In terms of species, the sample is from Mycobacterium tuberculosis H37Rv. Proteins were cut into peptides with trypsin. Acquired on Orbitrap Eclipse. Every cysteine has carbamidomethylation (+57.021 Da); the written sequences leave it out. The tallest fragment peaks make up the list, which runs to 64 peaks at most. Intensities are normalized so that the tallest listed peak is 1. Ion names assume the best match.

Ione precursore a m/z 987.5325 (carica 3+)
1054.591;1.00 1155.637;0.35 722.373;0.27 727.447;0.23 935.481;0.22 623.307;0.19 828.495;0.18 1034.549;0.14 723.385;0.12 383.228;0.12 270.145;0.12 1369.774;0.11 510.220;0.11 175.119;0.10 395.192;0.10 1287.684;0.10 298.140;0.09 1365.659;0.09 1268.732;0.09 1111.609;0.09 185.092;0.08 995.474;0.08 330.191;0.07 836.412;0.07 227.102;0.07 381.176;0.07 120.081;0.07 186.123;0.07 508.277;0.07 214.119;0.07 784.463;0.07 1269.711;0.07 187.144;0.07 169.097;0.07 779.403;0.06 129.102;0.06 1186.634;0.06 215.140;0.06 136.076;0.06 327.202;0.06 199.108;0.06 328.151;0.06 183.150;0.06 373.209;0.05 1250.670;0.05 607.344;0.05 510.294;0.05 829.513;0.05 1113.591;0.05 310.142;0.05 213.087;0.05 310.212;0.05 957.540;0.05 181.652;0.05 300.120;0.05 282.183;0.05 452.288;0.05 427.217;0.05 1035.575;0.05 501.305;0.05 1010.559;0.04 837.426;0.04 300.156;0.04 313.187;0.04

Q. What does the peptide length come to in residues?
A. 29 amino acid residues.

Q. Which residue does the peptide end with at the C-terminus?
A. Arginine, written R.

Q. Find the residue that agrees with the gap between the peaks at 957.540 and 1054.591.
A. The gap equals 97.051 and corresponds to proline (P), which has a residue mass of 97.053.

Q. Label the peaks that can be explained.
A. 1054.591 is y10, 1155.637 is y11, 722.373 is b7, 727.447 is y7, 935.481 is b10, 623.307 is b6, 828.495 is y8, 1034.549 is b11, 383.228 is int. TPLA, 1369.774 is y13, 510.220 is b5, 175.119 is y1, 395.192 is int. PPAE, 298.140 is int. PAE, 1365.659 is b14, 1268.732 is y12, 1111.609 is y22-NH3 2+, 185.092 is a2, 836.412 is b9, 227.102 is int. PE, 381.176 is b4, 508.277 is int. PPAEL, 214.119 is int. VGG, 187.144 is int. LT-CO, 169.097 is int. PA, 779.403 is b8, 215.140 is int. LT, 327.202 is int. LVGG, 199.108 is int. TP, 328.151 is int. TPE, 607.344 is int. PPAELV, 510.294 is int. PAELV, 310.142 is b3, 213.087 is b2, 957.540 is y9, 282.183 is int. PLA, 452.288 is int. PLAAV, 313.187 is int. VGGV

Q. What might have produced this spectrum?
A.
  DPPAELVGGVVDTDLLTLTPETPLAAVTR (almost certain, 99%)

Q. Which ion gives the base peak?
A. The peak at m/z 1054.591 is the ion y10, which here means the last 10 residues (PETPLAAVTR), charge 1+.